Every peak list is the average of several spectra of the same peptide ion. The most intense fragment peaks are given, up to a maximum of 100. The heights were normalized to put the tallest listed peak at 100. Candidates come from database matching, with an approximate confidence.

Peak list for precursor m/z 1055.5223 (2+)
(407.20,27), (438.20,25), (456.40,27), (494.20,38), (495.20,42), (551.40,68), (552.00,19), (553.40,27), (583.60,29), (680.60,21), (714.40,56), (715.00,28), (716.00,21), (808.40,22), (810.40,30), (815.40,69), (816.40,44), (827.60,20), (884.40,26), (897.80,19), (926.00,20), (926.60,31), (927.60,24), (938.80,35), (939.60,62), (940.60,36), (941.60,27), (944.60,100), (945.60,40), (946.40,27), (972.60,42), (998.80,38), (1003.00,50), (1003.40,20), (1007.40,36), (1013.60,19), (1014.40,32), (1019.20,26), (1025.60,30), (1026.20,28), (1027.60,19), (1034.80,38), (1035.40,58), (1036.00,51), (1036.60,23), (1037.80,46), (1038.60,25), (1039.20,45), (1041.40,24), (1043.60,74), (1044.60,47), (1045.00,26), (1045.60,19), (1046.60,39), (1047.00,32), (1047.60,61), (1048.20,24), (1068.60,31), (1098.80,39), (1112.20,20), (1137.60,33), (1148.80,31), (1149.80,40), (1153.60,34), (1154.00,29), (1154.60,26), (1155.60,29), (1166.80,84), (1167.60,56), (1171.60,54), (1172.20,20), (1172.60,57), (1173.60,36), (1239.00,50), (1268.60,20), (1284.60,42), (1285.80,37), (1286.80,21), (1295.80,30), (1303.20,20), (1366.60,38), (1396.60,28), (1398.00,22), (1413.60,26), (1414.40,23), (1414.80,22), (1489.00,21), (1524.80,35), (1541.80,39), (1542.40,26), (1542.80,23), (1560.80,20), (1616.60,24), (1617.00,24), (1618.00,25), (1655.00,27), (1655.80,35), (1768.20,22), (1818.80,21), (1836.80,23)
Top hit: EAAAILQELQVETYGSMEK
ID confidence: 0.99
Next best: n/a
Modifications: none
Formula: C91H148N22O33S
Intensity explained: 33%
Bond coverage: 11 of 18
Peak identities:
944.60	y8
1166.80	b11
1043.60	y9
815.40	y7
551.40	y5 or b6-H2O
939.60	b9
714.40	y6
1171.60	y10
1044.60	y9 13C
816.40	y7 13C
1284.60	y11
945.60	y8 13C
1046.60	prec-H2O++
1541.80	y13
494.20	y4
940.60	b9 13C
1295.80	b12
407.20	y3
1655.00	y14
456.40	b5
1413.60	y12
1618.00	b15 13C
1617.00	b15
1414.40	y12 13C
808.40	b8-H2O

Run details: Sampled organism(s): Danio rerio. The data were collected using CID fragmentation. MS2 resolution: low (0.5 m/z tolerance).